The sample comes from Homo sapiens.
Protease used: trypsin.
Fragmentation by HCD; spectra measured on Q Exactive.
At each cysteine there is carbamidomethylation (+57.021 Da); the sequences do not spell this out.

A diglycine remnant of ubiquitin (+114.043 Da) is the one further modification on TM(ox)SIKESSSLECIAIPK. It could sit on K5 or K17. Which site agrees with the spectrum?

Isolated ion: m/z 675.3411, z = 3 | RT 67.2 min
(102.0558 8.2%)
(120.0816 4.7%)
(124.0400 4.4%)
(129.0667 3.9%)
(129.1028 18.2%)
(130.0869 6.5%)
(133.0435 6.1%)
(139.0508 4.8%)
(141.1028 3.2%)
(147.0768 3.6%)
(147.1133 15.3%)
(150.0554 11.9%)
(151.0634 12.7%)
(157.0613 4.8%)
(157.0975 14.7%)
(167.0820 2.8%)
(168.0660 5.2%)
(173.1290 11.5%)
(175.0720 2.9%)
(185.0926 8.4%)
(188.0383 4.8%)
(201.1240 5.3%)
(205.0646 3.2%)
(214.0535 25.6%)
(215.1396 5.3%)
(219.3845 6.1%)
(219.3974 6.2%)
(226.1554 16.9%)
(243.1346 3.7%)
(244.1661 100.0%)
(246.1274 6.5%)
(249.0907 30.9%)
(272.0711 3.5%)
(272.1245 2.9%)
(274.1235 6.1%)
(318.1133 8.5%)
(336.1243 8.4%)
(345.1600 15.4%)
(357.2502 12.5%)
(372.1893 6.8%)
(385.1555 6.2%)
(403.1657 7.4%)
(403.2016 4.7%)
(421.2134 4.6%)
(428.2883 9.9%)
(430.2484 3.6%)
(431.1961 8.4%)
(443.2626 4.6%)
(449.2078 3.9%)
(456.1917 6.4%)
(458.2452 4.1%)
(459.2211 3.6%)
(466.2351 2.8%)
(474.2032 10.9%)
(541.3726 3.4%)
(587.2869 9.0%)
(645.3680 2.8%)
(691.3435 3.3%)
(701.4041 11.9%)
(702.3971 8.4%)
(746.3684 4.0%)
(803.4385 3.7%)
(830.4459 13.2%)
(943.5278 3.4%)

K5 is the site: TM(ox)SIK(gg)ESSSLECIAIPK. The fragment evidence, y1 at 147.1133, y2 at 244.1661 and y7 at 830.4459, agrees with K5 but not with K17.

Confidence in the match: 99%
Annotated peaks: 147.1133 (y1), 244.1661 (y2), 357.2502 (y3), 428.2883 (y4), 541.3726 (y5), 701.4041 (y6), 830.4459 (y7), 943.5278 (y8), 249.0907 (b2), 336.1243 (b3), 449.2078 (b4), 691.3435 (b5), 129.1028 (y1-H2O), 130.0869 (y1-NH3), 226.1554 (y2-H2O), 185.0926 (b2-CH4SO), 272.1245 (b3-CH4SO), 318.1133 (b3-H2O), 431.1961 (b4-H2O), 421.2134 (a4), 147.0768 (internal SS-CO), 157.0613 (internal SS-H2O), 173.1290 (internal SI-CO), 175.0720 (internal SS), 201.1240 (internal SI), 215.1396 (internal LE-CO), 243.1346 (internal LE), 246.1274 (internal CI-CO), 274.1235 (internal CI), 345.1600 (internal CIA), 372.1893 (internal K(gg)E), 385.1555 (internal LEC-H2O), 403.1657 (internal LEC), 443.2626 (internal SIK(gg)), 458.2452 (internal CIAI), 459.2211 (internal K(gg)ES), 474.2032 (internal ECIA), 102.0558 (E immonium), 133.0435 (C(cam) immonium)